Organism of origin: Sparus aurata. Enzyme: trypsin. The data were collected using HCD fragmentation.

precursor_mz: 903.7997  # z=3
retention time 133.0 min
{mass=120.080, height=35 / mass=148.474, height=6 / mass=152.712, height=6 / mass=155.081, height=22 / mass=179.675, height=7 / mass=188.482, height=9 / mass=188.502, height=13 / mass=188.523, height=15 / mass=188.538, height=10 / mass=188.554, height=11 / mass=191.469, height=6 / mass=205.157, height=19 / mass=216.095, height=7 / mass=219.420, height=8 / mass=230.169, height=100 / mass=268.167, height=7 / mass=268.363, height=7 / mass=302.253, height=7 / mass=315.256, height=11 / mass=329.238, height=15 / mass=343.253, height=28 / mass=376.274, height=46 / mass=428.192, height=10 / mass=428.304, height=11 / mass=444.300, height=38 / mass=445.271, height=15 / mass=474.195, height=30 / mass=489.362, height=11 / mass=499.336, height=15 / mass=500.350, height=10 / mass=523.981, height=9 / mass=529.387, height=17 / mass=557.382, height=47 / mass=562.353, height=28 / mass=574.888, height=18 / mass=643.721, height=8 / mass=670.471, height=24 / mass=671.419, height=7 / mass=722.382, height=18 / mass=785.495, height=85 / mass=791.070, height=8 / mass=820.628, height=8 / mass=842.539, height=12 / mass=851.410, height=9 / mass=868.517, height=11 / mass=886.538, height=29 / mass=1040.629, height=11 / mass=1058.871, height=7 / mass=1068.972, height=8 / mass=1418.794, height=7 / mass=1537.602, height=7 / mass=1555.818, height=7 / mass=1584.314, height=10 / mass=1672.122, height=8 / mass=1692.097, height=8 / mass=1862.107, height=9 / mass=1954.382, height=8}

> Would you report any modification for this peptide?
Yes. Mods: a TMT 6/10/11-plex tag on the N-terminus, carbamidomethylation on C18 and a TMT 6/10/11-plex tag on K20.

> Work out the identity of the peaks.
y1 +K(+229.16) (376.274) | y2 +W (562.353) | y3 +C(+57.02) (722.382) | b1 +(+229.16)-L (343.253) | b2 +T (444.300) | b3 +I (557.382) | b4 +I (670.471) | b5 +D (785.495) | b6 +T (886.538) | a1 (315.256) | a3 (529.387) | internal PG (155.081) | internal NT (216.095) | internal PGFGD (474.195) | F immonium (120.080) | cleaved tag (230.169)

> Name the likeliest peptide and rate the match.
{"(+229.16)-LTIIDTPGFGDAVNNTEC(+57.02)WK(+229.16)": "firm, 99%"}